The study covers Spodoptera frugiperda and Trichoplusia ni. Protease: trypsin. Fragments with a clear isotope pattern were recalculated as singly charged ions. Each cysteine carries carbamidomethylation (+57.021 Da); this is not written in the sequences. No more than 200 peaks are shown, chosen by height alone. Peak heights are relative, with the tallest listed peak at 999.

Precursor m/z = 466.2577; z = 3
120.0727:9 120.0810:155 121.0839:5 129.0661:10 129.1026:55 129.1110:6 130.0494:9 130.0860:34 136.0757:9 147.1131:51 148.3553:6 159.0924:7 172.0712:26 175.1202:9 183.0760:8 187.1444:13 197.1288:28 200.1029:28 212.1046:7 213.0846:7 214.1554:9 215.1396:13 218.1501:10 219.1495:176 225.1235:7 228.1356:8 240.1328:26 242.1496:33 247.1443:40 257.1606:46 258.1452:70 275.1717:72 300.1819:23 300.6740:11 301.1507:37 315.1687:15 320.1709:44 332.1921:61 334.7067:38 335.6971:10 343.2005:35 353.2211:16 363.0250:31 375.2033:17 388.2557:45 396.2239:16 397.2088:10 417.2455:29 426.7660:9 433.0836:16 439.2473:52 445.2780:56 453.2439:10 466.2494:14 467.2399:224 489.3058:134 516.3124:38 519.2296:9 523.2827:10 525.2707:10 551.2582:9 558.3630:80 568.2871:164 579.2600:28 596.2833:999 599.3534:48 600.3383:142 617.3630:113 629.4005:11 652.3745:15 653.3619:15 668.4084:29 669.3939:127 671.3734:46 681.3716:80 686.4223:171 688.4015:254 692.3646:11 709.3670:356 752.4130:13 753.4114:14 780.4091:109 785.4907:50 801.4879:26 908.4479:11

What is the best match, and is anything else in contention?
RYFEIAQTLQK, near certain

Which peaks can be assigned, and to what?
120.0810 immonium F, 121.0839 immonium F M+1, 129.1026 y1-H2O, 130.0860 y1-NH3, 136.0757 immonium Y, 147.1131 y1, 187.1444 int(TL-CO), 197.1288 int(TL-H2O), 200.1029 int(AQ), 214.1554 int(LQ-CO), 215.1396 int(TL), 242.1496 int(LQ), 257.1606 y2-H2O, 258.1452 y2-NH3, 275.1717 y2, 300.1819 y5-H2O++, 300.6740 y5-NH3++, 301.1507 int(AQT), 320.1709 b2, 335.6971 y6-H2O++, 343.2005 int(QTL), 388.2557 y3, 439.2473 a3, 489.3058 y4, 568.2871 a4, 579.2600 b4-NH3, 596.2833 b4, 599.3534 y5-H2O, 600.3383 y5-NH3, 617.3630 y5, 671.3734 y6-NH3, 681.3716 a5, 688.4015 y6, 709.3670 b5, 752.4130 a6, 780.4091 b6, 801.4879 y7

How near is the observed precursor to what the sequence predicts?
The calculated value is m/z 466.2576, and the resulting error is +0.2 ppm.

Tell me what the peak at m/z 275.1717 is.
Peak m/z 275.1717 -> y2: the last 2 residues (QK), charge 1+.

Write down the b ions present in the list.
b2, b4, b5 and b6.

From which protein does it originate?
Cytochrome c oxidase assembly factor 7 homolog (LOC113499274, A0A7E5W499, Trichoplusia ni), residues 223 to 233.